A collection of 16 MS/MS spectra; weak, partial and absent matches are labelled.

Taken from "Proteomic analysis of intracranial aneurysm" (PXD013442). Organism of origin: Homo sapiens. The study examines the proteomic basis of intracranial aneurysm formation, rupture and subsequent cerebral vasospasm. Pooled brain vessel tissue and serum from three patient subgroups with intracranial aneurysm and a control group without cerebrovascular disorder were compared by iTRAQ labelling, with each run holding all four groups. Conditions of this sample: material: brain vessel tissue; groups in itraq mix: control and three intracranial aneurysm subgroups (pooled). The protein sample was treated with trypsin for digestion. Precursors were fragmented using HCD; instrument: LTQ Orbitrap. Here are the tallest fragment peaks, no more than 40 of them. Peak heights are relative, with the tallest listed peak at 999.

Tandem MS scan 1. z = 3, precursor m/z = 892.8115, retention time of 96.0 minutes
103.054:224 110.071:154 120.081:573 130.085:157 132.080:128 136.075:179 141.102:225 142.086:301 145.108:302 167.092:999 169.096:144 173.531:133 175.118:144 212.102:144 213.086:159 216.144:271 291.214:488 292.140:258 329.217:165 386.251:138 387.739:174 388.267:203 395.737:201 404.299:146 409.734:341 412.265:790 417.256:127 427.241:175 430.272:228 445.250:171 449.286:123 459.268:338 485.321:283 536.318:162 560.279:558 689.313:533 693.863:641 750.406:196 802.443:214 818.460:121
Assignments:
175.118  y(1)
459.268  y(4)
802.443  y(7)
216.144  b(1)
430.272  b(3)
818.460  b(6)
409.734  b(6)++
693.863  b(12)++
750.406  b(13)++
412.265  b(3)-H2O
110.071  Imm-H
120.081  Imm-F
145.108  cleaved tag
Interpretation: [+144.1021]-AITPPH[+57.0215]PASQANIIFDITEGNLR
P(correct): 0.40
Other candidates: none

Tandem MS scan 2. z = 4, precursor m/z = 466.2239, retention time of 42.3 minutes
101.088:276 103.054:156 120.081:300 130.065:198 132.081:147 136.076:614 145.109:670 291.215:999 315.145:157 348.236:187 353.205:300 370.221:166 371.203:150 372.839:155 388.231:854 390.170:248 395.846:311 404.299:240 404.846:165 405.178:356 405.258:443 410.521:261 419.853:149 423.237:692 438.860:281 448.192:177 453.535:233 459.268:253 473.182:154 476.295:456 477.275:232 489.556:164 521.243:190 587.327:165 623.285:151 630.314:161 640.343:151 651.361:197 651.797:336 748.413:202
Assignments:
291.215  y(1)
405.258  y(2)
476.295  y(3)
353.205  b(2)
630.314  b(5)
388.231  y(2)-NH3
459.268  y(3)-NH3
120.081  Imm-F
136.076  Imm-Y
145.109  cleaved tag
Interpretation: [+144.1021]-AHYGGFTVQNEANK[+144.1021], carrying a calcium ion in place of two protons (+37.947 Da) at an undetermined site
P(correct): 0.40
Other candidates: none

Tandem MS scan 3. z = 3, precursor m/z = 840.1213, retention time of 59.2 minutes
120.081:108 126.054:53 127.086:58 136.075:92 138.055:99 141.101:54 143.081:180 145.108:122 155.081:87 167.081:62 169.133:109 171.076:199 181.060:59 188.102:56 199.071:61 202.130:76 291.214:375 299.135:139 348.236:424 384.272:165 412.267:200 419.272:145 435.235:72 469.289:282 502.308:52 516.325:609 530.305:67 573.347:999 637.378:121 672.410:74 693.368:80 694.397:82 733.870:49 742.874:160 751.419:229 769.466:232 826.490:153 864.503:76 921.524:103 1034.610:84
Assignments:
291.214  y(1)
348.236  y(2)
419.272  y(3)
516.325  y(4)
573.347  y(5)
672.410  y(6)
769.466  y(7)
826.490  y(8)
742.874  y(15)++
202.130  b(1)
412.267  b(3)
469.289  b(4)
637.378  b(6)
694.397  b(7)
751.419  b(8)
864.503  b(9)
921.524  b(10)
1034.610  b(11)
733.870  y(15)-H2O++
384.272  a(3)
127.086  GP-CO internal
143.081  P[+15.9949]G-CO internal
155.081  GP internal
171.076  P[+15.9949]G internal
299.135  P[+15.9949]GQ internal
145.108  cleaved tag
Interpretation: [+144.1021]-GPLGPAGGIGLP[+15.9949]GQSGSEGPVGPAGK[+144.1021]
P(correct): 0.65
Other candidates: none

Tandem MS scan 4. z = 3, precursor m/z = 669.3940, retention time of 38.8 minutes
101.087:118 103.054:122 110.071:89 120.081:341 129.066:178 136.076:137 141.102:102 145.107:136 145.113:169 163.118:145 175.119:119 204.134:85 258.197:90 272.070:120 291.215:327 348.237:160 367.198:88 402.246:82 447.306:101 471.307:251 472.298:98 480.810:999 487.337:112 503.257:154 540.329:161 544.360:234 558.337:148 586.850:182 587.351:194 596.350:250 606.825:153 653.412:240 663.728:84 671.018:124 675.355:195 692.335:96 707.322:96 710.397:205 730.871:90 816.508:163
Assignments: none made
Interpretation: not identified

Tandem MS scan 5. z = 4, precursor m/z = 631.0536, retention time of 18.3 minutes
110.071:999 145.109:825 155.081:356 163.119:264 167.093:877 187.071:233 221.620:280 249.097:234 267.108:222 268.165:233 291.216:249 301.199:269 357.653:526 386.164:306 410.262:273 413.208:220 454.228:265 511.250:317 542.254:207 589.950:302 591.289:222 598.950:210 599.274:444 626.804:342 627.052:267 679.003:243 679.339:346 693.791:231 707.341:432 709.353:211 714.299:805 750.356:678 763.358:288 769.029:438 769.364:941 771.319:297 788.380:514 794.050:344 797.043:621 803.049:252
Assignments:
413.208  b(2)
542.254  b(3)
599.274  b(4)
714.299  b(5)
357.653  b(5)++
598.950  b(13)+++
769.029  b(19)+++
709.353  y(8)-H2O
268.165  PGL internal
454.228  PGLGE internal
511.250  PGLGEG internal
110.071  Imm-H
145.109  cleaved tag
769.364  b(19)+++ isotope
Interpretation: [+144.1021]-MHEGDEGPGHH[+57.0215]HK[+144.1021]PGLGEGTP
P(correct): 0.10
Other candidates: [+144.1021]-MHEGDEGPGHHH[+57.0215]K[+144.1021]PGLGEGTP, 0.10; [+144.1021]-MHEGDEGPGH[+57.0215]HHK[+144.1021]PGLGEGTP, 0.10
The fragments leave the site open.

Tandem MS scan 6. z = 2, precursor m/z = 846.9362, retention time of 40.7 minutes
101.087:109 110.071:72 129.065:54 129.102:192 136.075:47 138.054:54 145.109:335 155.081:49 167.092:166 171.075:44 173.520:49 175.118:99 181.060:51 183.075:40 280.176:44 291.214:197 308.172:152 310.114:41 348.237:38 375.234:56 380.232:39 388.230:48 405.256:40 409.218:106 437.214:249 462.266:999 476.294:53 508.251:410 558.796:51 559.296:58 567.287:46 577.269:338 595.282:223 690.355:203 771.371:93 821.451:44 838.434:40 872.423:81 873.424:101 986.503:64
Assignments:
175.118  y(1)
375.234  y(3)
462.266  y(4)
771.371  y(6)
872.423  y(7)
308.172  b(1)
437.214  b(2)
508.251  b(3)
595.282  b(4)
821.451  b(6)
558.796  b(8)++
577.269  b(4)-H2O
690.355  b(5)-H2O
280.176  a(1)
409.218  a(2)
567.287  a(4)
310.114  H[+57.0215]D internal
110.071  Imm-H
136.075  Imm-Y
145.109  cleaved tag
559.296  b(8)++ isotope
Interpretation: [+144.1021]-YEASILTH[+57.0215]DSSIR
P(correct): 0.70
Other candidates: none

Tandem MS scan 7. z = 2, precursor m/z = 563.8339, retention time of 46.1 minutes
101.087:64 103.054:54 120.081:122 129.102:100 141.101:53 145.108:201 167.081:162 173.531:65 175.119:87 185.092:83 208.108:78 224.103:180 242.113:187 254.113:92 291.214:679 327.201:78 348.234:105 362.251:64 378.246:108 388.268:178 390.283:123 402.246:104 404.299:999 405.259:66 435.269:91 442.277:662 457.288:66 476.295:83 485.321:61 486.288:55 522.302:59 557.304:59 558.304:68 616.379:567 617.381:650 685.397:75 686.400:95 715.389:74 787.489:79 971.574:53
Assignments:
175.119  y(1)
442.277  y(4)
557.304  y(5)
457.288  b(3)
685.397  b(5)
145.108  cleaved tag
Interpretation: [+144.1021]-IQALN[+0.9840]GPLR
P(correct): 0.45
Other candidates: none

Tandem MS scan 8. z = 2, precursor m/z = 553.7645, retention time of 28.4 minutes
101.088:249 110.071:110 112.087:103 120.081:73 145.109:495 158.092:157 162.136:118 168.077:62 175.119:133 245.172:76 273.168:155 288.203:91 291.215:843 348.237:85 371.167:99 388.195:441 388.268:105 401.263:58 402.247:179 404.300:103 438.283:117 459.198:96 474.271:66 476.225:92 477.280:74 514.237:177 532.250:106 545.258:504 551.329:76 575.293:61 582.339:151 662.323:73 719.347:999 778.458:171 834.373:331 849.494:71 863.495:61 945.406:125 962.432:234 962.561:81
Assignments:
175.119  y(1)
476.225  y(4)
575.293  y(5)
662.323  y(6)
719.347  y(7)
834.373  y(8)
273.168  b(1)
388.195  b(2)
532.250  b(4)
158.092  y(1)-NH3
459.198  y(4)-NH3
371.167  b(2)-NH3
514.237  b(4)-H2O
245.172  a(1)
545.258  parent-NH3++
112.087  Imm-R-NH3
120.081  Imm-F
145.109  cleaved tag
Interpretation: [+144.1021]-QDGSVD[-18.0106]FGR
P(correct): 0.85
Other candidates: none
Theoretical neutral mass: 1105.5274 Da; Species: Homo sapiens

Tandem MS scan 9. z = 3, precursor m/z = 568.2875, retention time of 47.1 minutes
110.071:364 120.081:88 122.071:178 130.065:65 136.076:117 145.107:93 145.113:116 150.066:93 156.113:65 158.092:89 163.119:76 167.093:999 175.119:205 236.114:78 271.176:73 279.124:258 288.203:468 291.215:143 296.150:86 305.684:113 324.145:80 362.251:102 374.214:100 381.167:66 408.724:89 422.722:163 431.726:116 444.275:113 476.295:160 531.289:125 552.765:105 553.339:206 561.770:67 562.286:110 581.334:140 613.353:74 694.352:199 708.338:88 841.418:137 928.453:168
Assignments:
175.119  y(1)
288.203  y(2)
531.289  y(4)
694.352  y(5)
841.418  y(6)
928.453  y(7)
561.770  y(8)++
444.275  b(2)
581.334  b(3)
431.726  b(5)++
708.338  b(9)++
158.092  y(1)-NH3
271.176  y(2)-NH3
552.765  y(8)-H2O++
422.722  b(5)-H2O++
553.339  a(3)
562.286  parent-H2O+++
296.150  WH-CO internal
324.145  WH internal
110.071  Imm-H
120.081  Imm-F
136.076  Imm-Y
Interpretation: [+144.1021]-IWHH[+57.0215]SFYNELR
P(correct): 0.75
Other candidates: none

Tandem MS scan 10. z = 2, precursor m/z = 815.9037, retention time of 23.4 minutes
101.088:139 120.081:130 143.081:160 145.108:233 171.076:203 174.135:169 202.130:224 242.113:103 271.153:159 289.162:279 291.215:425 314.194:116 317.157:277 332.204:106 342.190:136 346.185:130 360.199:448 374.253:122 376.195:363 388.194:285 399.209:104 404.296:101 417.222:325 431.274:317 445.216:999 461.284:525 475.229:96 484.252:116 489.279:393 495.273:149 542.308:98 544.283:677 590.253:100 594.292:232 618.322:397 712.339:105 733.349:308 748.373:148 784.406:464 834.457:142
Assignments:
291.215  y(1)
495.273  y(3)
376.195  b(3)
489.279  b(4)
618.322  b(5)
733.349  b(6)
374.253  y(2)-CH4SO
431.274  y(3)-CH4SO
834.457  y(7)-CH4SO
461.284  a(4)
120.081  Imm-F
145.108  cleaved tag
Interpretation: [+144.1021]-SSGIEN[+0.9840]GAFQGM[+15.9949]K[+144.1021]
P(correct): 0.50
Other candidates: none

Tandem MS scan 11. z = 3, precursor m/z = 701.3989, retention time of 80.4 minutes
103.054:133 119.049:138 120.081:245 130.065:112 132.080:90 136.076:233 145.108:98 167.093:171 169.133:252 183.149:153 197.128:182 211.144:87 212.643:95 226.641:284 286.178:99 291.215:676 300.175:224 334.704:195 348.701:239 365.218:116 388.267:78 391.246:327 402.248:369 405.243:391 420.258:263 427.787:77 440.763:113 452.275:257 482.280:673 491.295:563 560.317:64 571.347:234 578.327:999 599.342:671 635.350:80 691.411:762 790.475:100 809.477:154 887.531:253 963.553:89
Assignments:
291.215  y(1)
420.258  y(2)
491.295  y(3)
578.327  y(4)
691.411  y(5)
790.475  y(6)
887.531  y(7)
452.275  b(2)
226.641  b(2)++
599.342  b(3)
300.175  b(3)++
348.701  b(4)++
809.477  b(5)
405.243  b(5)++
440.763  b(6)++
402.248  y(2)-H2O
560.317  y(4)-H2O
963.553  b(7)-H2O
482.280  b(7)-H2O++
571.347  a(3)
169.133  PV-CO internal
183.149  PL-CO internal
197.128  PV internal
211.144  PL internal
286.178  LAT internal
120.081  Imm-F
136.076  Imm-Y
145.108  cleaved tag
Interpretation: [+144.1021]-IH[+57.0215]FPLATYAPVISAEK[+144.1021]
P(correct): 0.75
Other candidates: none

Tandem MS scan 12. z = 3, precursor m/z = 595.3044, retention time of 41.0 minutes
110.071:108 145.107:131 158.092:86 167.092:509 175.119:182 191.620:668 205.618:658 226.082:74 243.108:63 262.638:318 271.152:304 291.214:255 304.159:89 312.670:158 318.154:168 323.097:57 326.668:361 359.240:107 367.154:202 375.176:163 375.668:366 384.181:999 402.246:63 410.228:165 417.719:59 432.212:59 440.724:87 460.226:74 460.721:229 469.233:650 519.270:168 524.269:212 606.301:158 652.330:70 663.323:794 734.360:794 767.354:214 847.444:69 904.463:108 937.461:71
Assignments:
175.119  y(1)
359.240  y(3)
519.270  y(4)
606.301  y(5)
663.323  y(6)
734.360  y(7)
847.444  y(8)
904.463  y(9)
410.228  b(2)
205.618  b(2)++
524.269  b(3)
262.638  b(3)++
652.330  b(4)
326.668  b(4)++
767.354  b(5)
384.181  b(5)++
440.724  b(6)++
937.461  b(7)
469.233  b(7)++
158.092  y(1)-NH3
318.154  b(4)-NH3++
375.176  b(5)-H2O++
375.668  b(5)-NH3++
432.212  b(6)-NH3++
460.226  b(7)-H2O++
460.721  b(7)-NH3++
243.108  NQ internal
110.071  Imm-H
Interpretation: [+144.1021]-AH[+57.0215]NQDLGLAGSC[+57.0215]LAR
P(correct): 0.75
Other candidates: none

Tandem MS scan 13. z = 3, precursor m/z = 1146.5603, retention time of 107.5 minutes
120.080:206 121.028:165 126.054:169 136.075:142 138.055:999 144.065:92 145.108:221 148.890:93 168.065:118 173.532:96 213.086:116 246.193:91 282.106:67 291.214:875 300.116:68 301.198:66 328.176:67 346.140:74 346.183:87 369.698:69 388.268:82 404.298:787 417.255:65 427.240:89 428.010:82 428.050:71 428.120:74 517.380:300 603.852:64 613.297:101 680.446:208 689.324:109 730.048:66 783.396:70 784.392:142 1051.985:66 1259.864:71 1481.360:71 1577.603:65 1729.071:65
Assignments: none made
Interpretation: none found

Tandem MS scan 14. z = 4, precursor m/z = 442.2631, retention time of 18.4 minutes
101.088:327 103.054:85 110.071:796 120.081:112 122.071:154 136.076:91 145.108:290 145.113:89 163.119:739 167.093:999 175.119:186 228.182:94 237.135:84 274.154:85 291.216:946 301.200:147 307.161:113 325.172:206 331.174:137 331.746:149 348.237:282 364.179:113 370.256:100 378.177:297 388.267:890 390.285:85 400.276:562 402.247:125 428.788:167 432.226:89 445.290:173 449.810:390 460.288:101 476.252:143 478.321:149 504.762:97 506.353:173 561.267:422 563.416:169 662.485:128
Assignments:
291.216  y(1)
563.416  y(2)
662.485  y(3)
331.746  y(3)++
400.276  y(4)++
449.810  y(5)++
506.353  y(6)++
274.154  b(1)
432.226  b(3)
561.267  b(4)
378.177  b(5)++
237.135  VH internal
110.071  Imm-H
Interpretation: [+144.1021]-ETGEH[+57.0215]LVHVK[+144.1021]K[+144.1021]
P(correct): 0.75
Other candidates: none

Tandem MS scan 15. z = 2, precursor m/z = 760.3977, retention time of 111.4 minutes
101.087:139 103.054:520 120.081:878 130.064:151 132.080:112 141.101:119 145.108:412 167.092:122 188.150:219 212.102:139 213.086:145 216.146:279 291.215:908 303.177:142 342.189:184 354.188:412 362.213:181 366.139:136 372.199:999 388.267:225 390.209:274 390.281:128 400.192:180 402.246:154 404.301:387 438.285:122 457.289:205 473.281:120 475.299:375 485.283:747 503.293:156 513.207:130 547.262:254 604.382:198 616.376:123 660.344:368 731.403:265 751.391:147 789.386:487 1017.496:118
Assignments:
400.192  y(3)
547.262  y(4)
660.344  y(5)
789.386  y(6)
1017.496  y(8)
216.146  b(1)
303.177  b(2)
390.209  b(3)
503.293  b(4)
616.376  b(5)
731.403  b(6)
372.199  b(3)-H2O
485.283  b(4)-H2O
188.150  a(1)
362.213  a(3)
475.299  a(4)
751.391  parent-H2O++
120.081  Imm-F
145.108  cleaved tag
Interpretation: [+144.1021]-ASSIIDELFQD[-18.0106]R
P(correct): 0.85
Other candidates: none
Theoretical neutral mass: 1518.7800 Da; Species: Homo sapiens

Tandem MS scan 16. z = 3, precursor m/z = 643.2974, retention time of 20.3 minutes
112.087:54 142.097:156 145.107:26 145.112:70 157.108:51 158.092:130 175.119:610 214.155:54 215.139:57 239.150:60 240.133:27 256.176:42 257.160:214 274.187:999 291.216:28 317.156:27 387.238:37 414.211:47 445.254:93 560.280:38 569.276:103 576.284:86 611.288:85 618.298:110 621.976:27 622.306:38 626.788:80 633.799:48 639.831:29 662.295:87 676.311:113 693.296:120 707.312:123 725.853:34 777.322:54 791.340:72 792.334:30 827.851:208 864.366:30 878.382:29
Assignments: none made
Interpretation: no confident match